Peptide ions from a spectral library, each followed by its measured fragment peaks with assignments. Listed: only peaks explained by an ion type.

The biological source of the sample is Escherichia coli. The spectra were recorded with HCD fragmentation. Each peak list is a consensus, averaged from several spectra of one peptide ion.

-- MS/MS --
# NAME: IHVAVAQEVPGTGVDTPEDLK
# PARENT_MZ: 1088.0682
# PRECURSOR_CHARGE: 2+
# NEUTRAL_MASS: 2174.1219
# ProductMz	Relative	Ion
223.156	5	a2
237.136	5	internal HV
251.151	59	b2
260.198	10	y2
308.172	5	internal HVA
342.131	7	internal PED
350.219	51	b3
407.242	8	internal HVAV
421.257	40	b4
492.333	9	a5
520.325	37	b5
527.249	5	internal PGTGVD
591.363	23	b6
601.321	30	y5
702.368	30	y6
719.422	14	b7
817.396	9	y7
848.464	41	b8
919.537	5	a9
947.532	55	b9
973.488	8	y9
1131.559	6	y11
1210.598	10	y12-H2O
1228.608	100	y12
1327.679	17	y13
1456.723	10	y14
1567.755	10	y15-NH3
1584.784	6	y15
1655.817	23	y16
1754.893	8	y17
1825.931	11	y18
1924.995	8	y19
Est. probability: 99%